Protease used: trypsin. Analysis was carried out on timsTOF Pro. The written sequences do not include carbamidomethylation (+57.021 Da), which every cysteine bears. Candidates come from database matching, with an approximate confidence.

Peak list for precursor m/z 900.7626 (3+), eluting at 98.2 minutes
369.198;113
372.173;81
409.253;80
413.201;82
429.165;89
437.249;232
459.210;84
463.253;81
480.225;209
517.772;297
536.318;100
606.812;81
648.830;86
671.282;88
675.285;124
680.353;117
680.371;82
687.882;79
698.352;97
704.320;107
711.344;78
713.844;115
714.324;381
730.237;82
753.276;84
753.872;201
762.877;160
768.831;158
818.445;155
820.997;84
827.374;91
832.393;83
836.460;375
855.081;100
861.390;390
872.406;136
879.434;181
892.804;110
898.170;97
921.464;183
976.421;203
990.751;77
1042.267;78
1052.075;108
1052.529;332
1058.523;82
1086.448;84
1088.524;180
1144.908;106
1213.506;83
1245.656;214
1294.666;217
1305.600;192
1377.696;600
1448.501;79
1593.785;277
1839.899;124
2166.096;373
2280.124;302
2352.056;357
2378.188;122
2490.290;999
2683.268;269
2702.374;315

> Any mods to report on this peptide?
The answer is yes: oxidation on M21.

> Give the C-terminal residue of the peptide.
Lysine, i.e. K.

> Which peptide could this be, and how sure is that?
HSLVVNSVSELETESLDFFSM(+15.99)WK
Match confidence: high, 99%

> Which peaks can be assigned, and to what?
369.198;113 b7²⁺
372.173;81 int ELE
409.253;80 a4
413.201;82 n/a
429.165;89 n/a
437.249;232 b4
459.210;84 int SELE
463.253;81 n/a
480.225;209 y3
517.772;297 b10-H2O²⁺
536.318;100 b5
606.812;81 n/a
648.830;86 n/a
671.282;88 n/a
675.285;124 n/a
680.353;117 n/a
680.371;82 n/a
687.882;79 n/a
698.352;97 b13²⁺
704.320;107 n/a
711.344;78 n/a
713.844;115 n/a
714.324;381 y5
730.237;82 n/a
753.276;84 n/a
753.872;201 b14-H2O²⁺
762.877;160 b14²⁺
768.831;158 n/a
818.445;155 b8-H2O
820.997;84 n/a
827.374;91 n/a
832.393;83 n/a
836.460;375 b8
855.081;100 y22³⁺
861.390;390 y6
872.406;136 n/a
879.434;181 parent-CH4SO³⁺
892.804;110 n/a
898.170;97 n/a
921.464;183 n/a
976.421;203 y7
990.751;77 n/a
1042.267;78 n/a
1052.075;108 n/a
1052.529;332 b10
1058.523;82 b19-H2O²⁺
1086.448;84 n/a
1088.524;180 n/a
1144.908;106 n/a
1213.506;83 n/a
1245.656;214 n/a
1294.666;217 b12
1305.600;192 n/a
1377.696;600 b13-H2O
1448.501;79 n/a
1593.785;277 b15-H2O
1839.899;124 b17
2166.096;373 n/a
2280.124;302 n/a
2352.056;357 n/a
2378.188;122 n/a
2490.290;999 n/a
2683.268;269 n/a
2702.374;315 n/a